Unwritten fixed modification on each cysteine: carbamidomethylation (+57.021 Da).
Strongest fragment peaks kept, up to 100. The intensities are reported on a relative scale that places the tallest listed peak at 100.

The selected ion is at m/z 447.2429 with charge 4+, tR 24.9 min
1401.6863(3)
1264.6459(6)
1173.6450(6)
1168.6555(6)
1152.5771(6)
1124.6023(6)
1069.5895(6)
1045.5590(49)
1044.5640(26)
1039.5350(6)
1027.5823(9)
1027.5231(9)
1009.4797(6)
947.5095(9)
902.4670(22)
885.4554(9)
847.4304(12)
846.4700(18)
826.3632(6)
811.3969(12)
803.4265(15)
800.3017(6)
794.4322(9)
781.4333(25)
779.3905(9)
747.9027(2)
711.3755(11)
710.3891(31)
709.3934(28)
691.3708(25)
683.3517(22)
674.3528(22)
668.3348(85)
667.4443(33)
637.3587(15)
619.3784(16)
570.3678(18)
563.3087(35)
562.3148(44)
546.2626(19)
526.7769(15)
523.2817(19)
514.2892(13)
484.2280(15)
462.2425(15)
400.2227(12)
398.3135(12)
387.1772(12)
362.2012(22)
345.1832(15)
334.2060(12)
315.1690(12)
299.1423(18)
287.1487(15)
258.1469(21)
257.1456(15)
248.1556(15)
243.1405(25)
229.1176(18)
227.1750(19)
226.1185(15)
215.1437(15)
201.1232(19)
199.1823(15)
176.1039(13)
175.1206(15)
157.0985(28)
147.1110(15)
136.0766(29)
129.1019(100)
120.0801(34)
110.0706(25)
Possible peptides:
  TGVELNKPTHFTVNTK [confident, 99%]
Modifications: none | Precursor error: +0.2 ppm | Share of listed intensity explained: 33% | Backbone bonds with an ion: 8 of 15 | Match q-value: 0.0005 | Precursor neutral mass: 1784.942 Da | Residues whose order the peaks leave open: T1-V3, E4-K7, T9-H10, T12-V13
Annotation: 147.1110 (y1), 248.1556 (y2), 362.2012 (y3), 562.3148 (y5), 709.3934 (y6), 947.5095 (y8), 1044.5640 (y9), 258.1469 (b3), 129.1019 (y1-H2O), 345.1832 (y3-NH3), 691.3708 (y6-H2O), 1027.5231 (y9-NH3), 462.2425 (b9-NH3^2), 315.1690 (int(TVN)), 683.3517 (int(PTHFTV)), 110.0706 (imm(H)), 120.0801 (imm(F))

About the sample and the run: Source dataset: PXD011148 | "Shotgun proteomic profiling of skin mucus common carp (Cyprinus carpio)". The sample is from Cyprinus carpio. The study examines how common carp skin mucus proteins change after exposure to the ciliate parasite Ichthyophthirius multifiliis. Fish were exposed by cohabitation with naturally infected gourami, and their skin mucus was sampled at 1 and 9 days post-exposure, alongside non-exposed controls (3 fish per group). Conditions of this sample: material: skin mucus; treatment: Ichthyophthirius multifiliis exposure by cohabitation; time: 1 day post-exposure; group: exposed 1 day. The peptides come from proteins digested with trypsin. Run on TripleTOF 5600.